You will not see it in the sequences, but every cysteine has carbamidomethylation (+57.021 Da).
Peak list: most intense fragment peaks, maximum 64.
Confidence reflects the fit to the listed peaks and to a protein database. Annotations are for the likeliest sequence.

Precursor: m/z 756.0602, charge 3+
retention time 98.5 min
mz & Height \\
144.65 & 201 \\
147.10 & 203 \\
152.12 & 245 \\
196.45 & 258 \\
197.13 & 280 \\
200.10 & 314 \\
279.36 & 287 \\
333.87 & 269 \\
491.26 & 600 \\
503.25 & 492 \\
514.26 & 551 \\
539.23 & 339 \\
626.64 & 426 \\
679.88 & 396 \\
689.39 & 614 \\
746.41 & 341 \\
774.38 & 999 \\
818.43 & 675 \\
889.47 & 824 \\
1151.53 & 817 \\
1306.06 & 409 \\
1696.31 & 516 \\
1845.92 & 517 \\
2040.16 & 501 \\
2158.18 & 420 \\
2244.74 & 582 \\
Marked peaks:
y4 491.26
y6 +VV 689.39
y7 +E 818.43
y8 +A 889.47
b4 514.26
b6 +PY 774.38
b9 +FTE 1151.53
b16-NH3 1845.92
Ranking:
* REDLPYFTELLAEVVSQTR (prob. 90%)
Modifications: none
Formula: C101H160N26O33
Precursor mass error: -2.4 ppm
Intensity explained: 46%
Bonds covered: 7 of 18
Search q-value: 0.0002
Protein: Cytochrome b-c1 complex subunit 2, mitochondrial (MMYC01_202011, A0A175WDA3)
Location: 127-145
Organism: Madurella mycetomatis
Peptide ends: one end was not made by the enzyme

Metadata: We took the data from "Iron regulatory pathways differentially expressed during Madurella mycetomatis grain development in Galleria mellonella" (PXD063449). Taxonomy: Madurella mycetomatis. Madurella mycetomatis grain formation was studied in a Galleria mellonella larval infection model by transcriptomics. Experimental condition: strain: MM55; material: mycelia; treatment: iron limitation; time: 7 days; medium: iron-deplete yeast nitrogen base with glucose and glutamine, pH 6.5; extract: SDS lysate, FASP tryptic digest. The peptides come from proteins digested with trypsin. Setup: Q Exactive, HCD.